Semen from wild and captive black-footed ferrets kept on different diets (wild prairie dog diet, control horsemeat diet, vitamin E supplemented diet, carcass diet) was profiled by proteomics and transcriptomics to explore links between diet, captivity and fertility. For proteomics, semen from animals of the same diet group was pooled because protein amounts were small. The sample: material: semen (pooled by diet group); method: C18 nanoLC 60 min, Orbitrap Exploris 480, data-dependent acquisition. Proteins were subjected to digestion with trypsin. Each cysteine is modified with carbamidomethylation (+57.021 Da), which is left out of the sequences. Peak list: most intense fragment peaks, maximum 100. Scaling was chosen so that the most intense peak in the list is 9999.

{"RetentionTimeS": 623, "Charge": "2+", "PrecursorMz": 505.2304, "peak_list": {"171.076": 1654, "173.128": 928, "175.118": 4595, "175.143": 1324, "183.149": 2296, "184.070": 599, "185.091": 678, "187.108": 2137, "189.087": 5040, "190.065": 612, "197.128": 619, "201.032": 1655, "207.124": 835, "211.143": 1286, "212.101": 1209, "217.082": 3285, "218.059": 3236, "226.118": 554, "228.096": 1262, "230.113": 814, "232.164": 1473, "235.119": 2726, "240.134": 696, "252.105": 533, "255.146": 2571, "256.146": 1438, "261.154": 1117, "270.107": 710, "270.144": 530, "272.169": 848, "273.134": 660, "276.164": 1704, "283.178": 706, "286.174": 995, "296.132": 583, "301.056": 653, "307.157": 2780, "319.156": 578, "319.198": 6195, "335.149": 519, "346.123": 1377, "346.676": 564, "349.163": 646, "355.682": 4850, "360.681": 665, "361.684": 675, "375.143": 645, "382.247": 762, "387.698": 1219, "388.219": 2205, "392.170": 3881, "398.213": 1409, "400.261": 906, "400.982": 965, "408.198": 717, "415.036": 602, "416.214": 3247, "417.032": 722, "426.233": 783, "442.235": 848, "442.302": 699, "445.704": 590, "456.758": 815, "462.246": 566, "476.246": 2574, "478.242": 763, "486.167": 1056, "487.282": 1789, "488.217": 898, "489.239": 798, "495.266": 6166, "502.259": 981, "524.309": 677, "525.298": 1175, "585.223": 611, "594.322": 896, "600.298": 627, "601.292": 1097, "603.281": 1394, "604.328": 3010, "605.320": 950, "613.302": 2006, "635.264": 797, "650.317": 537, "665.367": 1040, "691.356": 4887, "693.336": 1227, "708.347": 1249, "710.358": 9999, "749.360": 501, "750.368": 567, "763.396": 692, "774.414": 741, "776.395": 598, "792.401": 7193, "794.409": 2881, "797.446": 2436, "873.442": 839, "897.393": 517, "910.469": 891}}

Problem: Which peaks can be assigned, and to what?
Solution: 175.118 is y1 | 190.065 is a2 | 218.059 is b2 | 335.149 is y2 | 375.143 is y3-17 | 387.698 is y7-18(2+) | 392.170 is y3 | 604.328 is y5 | 691.356 is y6 | 792.401 is y7

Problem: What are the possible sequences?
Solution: GCTSVIGCR (prob. 0.99)